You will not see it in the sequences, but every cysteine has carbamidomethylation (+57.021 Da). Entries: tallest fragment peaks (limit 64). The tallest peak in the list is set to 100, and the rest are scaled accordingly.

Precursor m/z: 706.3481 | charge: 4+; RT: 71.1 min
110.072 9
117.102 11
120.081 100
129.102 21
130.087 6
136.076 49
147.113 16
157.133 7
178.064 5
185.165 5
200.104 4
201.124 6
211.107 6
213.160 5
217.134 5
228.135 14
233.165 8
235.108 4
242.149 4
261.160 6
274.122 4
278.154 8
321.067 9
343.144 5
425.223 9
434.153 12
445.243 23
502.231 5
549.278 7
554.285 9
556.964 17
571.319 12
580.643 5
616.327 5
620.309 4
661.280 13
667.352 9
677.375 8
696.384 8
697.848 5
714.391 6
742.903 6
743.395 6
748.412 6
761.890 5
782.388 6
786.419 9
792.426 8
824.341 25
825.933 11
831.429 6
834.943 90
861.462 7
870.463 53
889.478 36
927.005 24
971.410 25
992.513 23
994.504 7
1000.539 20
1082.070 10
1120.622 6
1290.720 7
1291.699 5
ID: KNTLNPYYNESFSFEVPFEQIQK
Posterior probability: 0.90
Modified residues: none
Calculated monoisotopic mass: 2821.3599 Da
Precursor mass error: +1.2 ppm
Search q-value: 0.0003
Precursor neutral mass: 2821.363 Da
Residues whose order the peaks leave open: K1-N5, P6-Y7, N9-V16, F18-Q22
Fragment annotation:
y1 147.11
y6 792.43
y7 889.48
y7^2 445.24
b5 571.32
b7 831.43
b8 994.50
y1-H2O 129.10
y1-NH3 130.09
int PFEQ 502.23
immonium F 120.08
immonium Y 136.08

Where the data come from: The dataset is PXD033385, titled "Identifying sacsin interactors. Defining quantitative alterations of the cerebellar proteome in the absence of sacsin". Species listed for the study: Homo sapiens and Mus musculus. Experimental condition: strain: C57BL/6; material: cerebellum; genotype: wild type; extract: whole tissue lysate (8 M urea); method: Orbitrap Exploris 480. Digestion of the proteins employed trypsin. Fragmentation used: HCD.